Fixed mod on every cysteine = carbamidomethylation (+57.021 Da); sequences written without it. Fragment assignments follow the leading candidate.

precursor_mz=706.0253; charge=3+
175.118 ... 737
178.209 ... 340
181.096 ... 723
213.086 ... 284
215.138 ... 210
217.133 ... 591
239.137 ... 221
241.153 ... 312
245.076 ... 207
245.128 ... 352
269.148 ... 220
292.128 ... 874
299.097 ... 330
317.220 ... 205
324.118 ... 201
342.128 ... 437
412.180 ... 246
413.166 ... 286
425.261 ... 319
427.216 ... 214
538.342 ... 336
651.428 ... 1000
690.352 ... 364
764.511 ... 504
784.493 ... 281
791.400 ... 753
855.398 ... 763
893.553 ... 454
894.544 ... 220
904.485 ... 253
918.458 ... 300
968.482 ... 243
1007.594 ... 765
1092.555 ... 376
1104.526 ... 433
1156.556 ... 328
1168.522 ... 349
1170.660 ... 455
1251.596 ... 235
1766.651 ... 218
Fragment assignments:
y1+ +R 175.12
y3+ +HI 425.26
y4+ +L 538.34
y5+ +I 651.43
y6+ +I 764.51
y7+ +E 893.55
y8+ +N 1007.59
y9+ +Y 1170.66
b2+ +YQ 292.13
y16-NH3++ 968.48
int(EPD-H2O) 324.12
int(EPD) 342.13
int(PDEA) 413.17
Plausible peptides: {"YQIEPDEAYNEIILHIR": "confident, 99%"}
Modifications: none
Calculated mass: 2115.0637 Da
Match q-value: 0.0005
Protein: Nicotinate-nucleotide adenylyltransferase (Fjoh_2441, A5FH54)
Position in protein: 140-156
Species: Flavobacterium johnsoniae
Precursor neutral mass: 2115.054 Da
Residues whose order the peaks leave open: Y1-Q2, I3-A8, H15-I16

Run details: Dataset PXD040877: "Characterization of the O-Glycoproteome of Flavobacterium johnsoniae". Species: Flavobacterium johnsoniae UW101. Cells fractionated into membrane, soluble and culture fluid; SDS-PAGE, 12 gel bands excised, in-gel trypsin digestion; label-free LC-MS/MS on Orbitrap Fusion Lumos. Sample details: strain: UW101; material: soluble fraction; extract: SDS-PAGE gel bands, trypsin digest. The digest was prepared with trypsin. The peptides were measured on Orbitrap Fusion Lumos.